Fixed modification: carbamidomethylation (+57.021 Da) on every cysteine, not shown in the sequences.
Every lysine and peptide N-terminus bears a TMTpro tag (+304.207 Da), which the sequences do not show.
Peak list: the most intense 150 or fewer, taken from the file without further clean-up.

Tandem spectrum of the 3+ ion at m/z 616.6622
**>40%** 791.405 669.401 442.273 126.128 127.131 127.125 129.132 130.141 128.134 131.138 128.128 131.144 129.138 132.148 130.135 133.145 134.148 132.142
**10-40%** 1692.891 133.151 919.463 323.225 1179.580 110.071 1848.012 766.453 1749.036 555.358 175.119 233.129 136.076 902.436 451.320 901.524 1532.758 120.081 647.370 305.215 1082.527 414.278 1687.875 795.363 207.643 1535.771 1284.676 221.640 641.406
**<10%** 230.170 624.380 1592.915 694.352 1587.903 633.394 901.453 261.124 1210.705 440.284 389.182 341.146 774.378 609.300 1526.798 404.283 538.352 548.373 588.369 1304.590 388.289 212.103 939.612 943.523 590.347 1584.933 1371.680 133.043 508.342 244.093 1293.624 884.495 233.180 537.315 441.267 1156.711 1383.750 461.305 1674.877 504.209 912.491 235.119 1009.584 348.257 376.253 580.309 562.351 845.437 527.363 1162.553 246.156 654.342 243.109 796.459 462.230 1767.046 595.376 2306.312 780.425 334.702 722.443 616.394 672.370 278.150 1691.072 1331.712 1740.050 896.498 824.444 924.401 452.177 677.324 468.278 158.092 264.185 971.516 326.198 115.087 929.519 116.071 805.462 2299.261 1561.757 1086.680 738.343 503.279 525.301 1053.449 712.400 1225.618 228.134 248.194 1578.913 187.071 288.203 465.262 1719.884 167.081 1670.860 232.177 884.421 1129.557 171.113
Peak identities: y1 +R 175.12, y2 +L 288.20, y4 +EY 580.31, y5 +N 694.35, y6 +P 791.41, y7 +Q 919.46, y8 +Y 1082.53, y9 +P 1179.58, y10 +N 1293.62, b1 +H 442.27, b1(2+) 221.64, b2 +I 555.36, b3 +N 669.40, b4 +P 766.45, b5 +Y 929.52, b5(2+) 465.26, y1-NH3 158.09, y5-NH3 677.32, y6-NH3 774.38, y7-H2O 901.45, y7-NH3 902.44, y9-NH3 1162.55, b3-H2O(2+) 326.20, b5-NH3 912.49, a1 414.28, a2 527.36, a3 641.41, a5 901.52, int(NP) 212.10, int(IN) 228.13, int(PY-CO) 233.13, int(NE) 244.09, int(PY) 261.12, int(PNE) 341.15, int(PYQ) 389.18, int(PNEY) 504.21, H immonium 110.07, Y immonium 136.08, tag ion 305.22, tag reporter 126.13, tag reporter 127.13, tag reporter 127.13, tag reporter 128.13, tag reporter 128.13, tag reporter 129.13, tag reporter 129.14, tag reporter 130.14, tag reporter 130.14, tag reporter 131.14, tag reporter 131.14, tag reporter 132.14, tag reporter 132.15, tag reporter 133.15, tag reporter 133.15, tag reporter 134.15
Potential peptides: {"HINPYQPNEYLR": "99%"}
Modifications: only the fixed ones
Monoisotopic mass: 1846.9651 Da
Precursor mass error: -0.2 ppm
Explained intensity: 72%
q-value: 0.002
Termini: one end was not made by the enzyme
Order not fixed by the main ion series: E9-Y10

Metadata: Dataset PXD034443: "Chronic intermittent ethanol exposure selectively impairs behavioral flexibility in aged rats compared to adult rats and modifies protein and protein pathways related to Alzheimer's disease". Taxonomy: Rattus norvegicus. The sample: material: hippocampus; time: young adult (8 weeks old at start); tmt mix: ethanol gavage and water gavage rats; fraction: 1. Enzyme used for proteolysis: trypsin. The mass spectrometer used for acquisition was Q Exactive HF.